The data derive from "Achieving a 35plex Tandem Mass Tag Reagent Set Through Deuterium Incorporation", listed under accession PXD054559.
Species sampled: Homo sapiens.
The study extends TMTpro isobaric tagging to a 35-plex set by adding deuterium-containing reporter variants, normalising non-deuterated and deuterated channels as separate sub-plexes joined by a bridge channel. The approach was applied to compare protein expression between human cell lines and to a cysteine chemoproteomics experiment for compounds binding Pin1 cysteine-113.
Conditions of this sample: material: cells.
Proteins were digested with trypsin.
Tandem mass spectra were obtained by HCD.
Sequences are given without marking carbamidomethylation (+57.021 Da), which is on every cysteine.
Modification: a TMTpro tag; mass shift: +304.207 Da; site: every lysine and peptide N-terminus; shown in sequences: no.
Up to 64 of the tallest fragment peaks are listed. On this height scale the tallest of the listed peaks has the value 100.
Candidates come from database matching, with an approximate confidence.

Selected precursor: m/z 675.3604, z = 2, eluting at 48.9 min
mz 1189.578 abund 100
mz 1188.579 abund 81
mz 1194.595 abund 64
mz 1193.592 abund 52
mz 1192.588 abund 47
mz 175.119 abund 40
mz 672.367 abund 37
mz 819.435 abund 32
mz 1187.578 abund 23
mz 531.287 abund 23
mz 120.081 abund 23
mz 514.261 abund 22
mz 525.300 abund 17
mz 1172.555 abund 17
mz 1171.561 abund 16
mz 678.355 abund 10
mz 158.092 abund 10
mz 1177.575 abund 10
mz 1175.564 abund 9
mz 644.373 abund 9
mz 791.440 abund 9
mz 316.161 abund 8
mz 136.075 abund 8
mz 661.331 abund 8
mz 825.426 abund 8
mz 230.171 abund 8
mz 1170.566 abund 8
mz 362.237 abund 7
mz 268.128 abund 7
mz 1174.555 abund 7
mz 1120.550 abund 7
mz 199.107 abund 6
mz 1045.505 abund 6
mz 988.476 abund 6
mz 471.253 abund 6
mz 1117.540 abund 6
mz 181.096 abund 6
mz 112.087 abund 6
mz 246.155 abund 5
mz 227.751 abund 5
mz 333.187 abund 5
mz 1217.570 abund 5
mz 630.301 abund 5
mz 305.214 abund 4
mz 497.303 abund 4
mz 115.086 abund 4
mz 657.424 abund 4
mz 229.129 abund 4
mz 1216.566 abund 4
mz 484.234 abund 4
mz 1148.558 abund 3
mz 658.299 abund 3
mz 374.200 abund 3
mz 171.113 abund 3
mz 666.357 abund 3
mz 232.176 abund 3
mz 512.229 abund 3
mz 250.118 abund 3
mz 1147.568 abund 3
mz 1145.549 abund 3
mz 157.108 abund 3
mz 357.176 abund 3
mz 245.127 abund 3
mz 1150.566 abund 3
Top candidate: GYFFPTSAR
Estimated confidence: 0.99
Mods: only the fixed ones
Theoretical neutral mass: 1348.7100 Da
Mass error: -2.8 ppm
Matched intensity: 37%
Protein: 7-dehydrocholesterol reductase (DHCR7, Q9UBM7)
Location: 199-207
Neutral mass: 1348.706 Da
Matched peaks: {"y1+": 175.119, "y2+": 246.155, "y3+": 333.187, "y5+": 531.287, "y6+": 678.355, "y7+": 825.426, "y8+": 988.476, "b1+": 362.237, "b2+": 525.300, "b3+": 672.367, "b4+": 819.435, "y1-H2O+": 157.108, "y1-NH3+": 158.092, "y2-NH3+": 229.129, "y3-NH3+": 316.161, "y5-NH3+": 514.261, "y6-NH3+": 661.331, "a2+": 497.303, "a3+": 644.373, "a4+": 791.440, "precursor-H2O++": 666.357, "internal PTSA": 357.176, "immonium R-NH3": 112.087, "immonium F": 120.081, "immonium Y": 136.075, "whole tag": 305.214}